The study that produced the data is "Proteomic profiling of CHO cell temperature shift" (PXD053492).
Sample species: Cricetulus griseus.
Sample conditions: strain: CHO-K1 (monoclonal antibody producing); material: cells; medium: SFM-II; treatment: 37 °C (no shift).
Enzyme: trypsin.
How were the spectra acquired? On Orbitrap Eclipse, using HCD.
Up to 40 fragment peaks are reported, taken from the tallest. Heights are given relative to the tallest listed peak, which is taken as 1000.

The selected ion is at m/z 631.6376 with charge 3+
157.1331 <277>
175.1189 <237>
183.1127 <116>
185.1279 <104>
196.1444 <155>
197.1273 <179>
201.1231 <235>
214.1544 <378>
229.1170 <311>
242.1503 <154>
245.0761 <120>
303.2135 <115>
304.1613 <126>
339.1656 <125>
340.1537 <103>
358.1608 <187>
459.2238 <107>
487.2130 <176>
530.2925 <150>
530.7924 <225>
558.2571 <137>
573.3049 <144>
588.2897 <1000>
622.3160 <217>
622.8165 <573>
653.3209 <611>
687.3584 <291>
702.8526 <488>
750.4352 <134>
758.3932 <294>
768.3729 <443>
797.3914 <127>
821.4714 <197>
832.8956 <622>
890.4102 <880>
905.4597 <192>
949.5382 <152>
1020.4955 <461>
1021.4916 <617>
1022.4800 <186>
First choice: IDEMVC(cam)FALPQREER
Confidence: very strong, 99%
Runners-up: none found
Calculated monoisotopic mass: 1891.8921 Da
Precursor mass error: -0.6 ppm
Cleavages seen: 8 of 14
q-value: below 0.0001
Measured neutral mass: 1891.891 Da
Stretches of unproven order: F7-E13
Identified fragments: y1 (175.1189), y2 (304.1613), y9 2+ (573.3049), y10 2+ (653.3209), y11 2+ (702.8526), y12 2+ (768.3729), y13 2+ (832.8956), y14 2+ (890.4102), b2 (229.1170), b3 (358.1608), y6-NH3 (797.3914), b3-H2O (340.1537), a2 (201.1231)
Another precursor seems to contribute: QIDFAVPANMR [z=2] - b2 (242.1503), y5 (588.2897), y6 (687.3584), y7 (758.3932), y8 (905.4597), y9 (1020.4955)